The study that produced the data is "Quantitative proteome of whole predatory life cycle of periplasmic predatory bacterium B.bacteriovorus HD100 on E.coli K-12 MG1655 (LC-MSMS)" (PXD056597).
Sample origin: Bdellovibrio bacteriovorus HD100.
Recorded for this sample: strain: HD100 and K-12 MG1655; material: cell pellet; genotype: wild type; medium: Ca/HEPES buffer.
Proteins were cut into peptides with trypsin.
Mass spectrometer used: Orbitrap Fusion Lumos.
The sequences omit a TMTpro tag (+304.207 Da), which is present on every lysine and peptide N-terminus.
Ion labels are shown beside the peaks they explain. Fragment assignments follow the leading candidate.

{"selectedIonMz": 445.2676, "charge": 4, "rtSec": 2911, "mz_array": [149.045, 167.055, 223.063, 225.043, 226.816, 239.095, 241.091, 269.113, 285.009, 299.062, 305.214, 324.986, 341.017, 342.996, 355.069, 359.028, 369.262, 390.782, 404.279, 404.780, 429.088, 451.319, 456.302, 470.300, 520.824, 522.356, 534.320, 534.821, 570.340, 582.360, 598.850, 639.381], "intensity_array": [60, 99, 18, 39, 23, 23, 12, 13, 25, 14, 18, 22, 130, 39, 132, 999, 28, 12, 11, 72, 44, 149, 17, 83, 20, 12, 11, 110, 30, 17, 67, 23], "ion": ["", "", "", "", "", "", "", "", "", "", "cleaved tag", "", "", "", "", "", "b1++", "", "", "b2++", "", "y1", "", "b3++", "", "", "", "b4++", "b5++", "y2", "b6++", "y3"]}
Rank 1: KAMEAGMK
Estimated confidence: 0.99
Mods: only the fixed ones
Molecular formula: C59[13C]21H139N13[15N]6O20S2
Monoisotopic mass: 1777.0412 Da
Precursor error: +0.1 ppm
Intensity explained: 25%
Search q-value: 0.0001
Taxon: Bdellovibrio bacteriovorus